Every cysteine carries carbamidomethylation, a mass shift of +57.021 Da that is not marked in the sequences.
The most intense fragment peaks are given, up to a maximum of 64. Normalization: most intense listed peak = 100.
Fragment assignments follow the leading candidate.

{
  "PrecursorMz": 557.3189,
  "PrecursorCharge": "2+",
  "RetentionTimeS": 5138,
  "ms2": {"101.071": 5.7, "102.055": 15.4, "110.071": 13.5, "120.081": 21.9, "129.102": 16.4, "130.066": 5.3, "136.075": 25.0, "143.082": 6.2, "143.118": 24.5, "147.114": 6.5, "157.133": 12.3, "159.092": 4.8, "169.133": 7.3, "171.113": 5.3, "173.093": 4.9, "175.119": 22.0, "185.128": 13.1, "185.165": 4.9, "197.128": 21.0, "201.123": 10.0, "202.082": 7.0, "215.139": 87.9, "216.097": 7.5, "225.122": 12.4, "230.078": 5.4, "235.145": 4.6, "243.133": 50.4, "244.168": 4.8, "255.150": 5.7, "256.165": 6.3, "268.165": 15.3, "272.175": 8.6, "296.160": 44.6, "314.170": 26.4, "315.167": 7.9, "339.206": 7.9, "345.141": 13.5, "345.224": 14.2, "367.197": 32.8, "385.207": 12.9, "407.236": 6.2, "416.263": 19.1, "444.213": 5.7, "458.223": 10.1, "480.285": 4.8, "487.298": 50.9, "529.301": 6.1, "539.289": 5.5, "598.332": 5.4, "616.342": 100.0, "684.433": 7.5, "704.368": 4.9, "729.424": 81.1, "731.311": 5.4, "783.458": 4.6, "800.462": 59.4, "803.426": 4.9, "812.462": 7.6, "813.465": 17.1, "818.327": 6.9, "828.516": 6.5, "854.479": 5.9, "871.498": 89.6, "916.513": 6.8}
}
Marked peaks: 175.119 = y_1, 345.224 = y_3, 416.263 = y_4, 487.298 = y_5, 616.342 = y_6, 729.424 = y_7, 800.462 = y_8, 871.498 = y_9, 243.133 = b_2, 314.170 = b_3, 385.207 = b_4, 598.332 = y_6-H2O, 854.479 = y_9-NH3, 225.122 = b_2-H2O, 296.160 = b_3-H2O, 367.197 = b_4-H2O, 480.285 = b_5-H2O, 102.055 = a_1, 215.139 = a_2, 143.082 = internal-AA, 143.118 = internal-GI-CO, 157.133 = internal-LA-CO, 171.113 = internal-GI, 185.128 = internal-LA, 256.165 = internal-LAA
Ranked matches:
  ELAALEAAGIR (99%)
Calculated mass: 1112.6190 Da
Precursor mass error: +3.8 ppm
Share of listed intensity explained: 70%
Backbone bonds with an ion: 8 of 10
Precursor neutral mass: 1112.623 Da
Residues whose order the peaks leave open: E1-L2, G9-I10

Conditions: The protease here was trypsin. Spectra from Orbitrap Exploris 480, fragmentation method HCD.